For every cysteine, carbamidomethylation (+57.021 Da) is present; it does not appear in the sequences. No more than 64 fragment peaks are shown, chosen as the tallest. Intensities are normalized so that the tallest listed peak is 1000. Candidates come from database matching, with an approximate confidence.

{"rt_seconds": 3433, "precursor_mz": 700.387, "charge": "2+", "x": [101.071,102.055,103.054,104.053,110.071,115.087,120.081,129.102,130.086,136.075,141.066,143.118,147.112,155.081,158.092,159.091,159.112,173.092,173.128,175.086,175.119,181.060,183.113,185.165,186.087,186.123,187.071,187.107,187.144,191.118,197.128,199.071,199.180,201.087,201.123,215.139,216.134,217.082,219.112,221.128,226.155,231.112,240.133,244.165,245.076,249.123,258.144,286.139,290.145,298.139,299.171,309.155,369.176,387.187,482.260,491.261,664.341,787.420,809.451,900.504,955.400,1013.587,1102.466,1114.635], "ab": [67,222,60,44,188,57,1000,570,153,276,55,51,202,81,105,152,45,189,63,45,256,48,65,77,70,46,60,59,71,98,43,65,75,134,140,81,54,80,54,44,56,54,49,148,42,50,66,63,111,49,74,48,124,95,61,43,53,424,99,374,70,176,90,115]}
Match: ADVTLLSGFHALR [99%]
Modifications: none; Molecular formula: C63H102N18O18; Share of listed intensity explained: 40%; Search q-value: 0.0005; Neutral mass: 1398.759 Da; Residues whose order the peaks leave open: A1-D2, S7-L12
Labelled peaks: 110.071 [H immonium] | 120.081 [F immonium] | 158.092 [y1-NH3] | 175.119 [y1] | 187.071 [b2] | 258.144 [a3] | 286.139 [b3] | 369.176 [b4-H2O] | 387.187 [b4] | 482.260 [b5-H2O] | 787.420 [y7] | 900.504 [y8] | 1013.587 [y9] | 1114.635 [y10]

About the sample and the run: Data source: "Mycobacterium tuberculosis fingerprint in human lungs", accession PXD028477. Species in the dataset: Homo sapiens and Mycobacterium tuberculosis H37Rv. Sample details: material: exhaled breath condensate; extract: total protein, trypsin digest. Protein digestion was performed with trypsin. The instrument in this experiment was Q Exactive HF-X.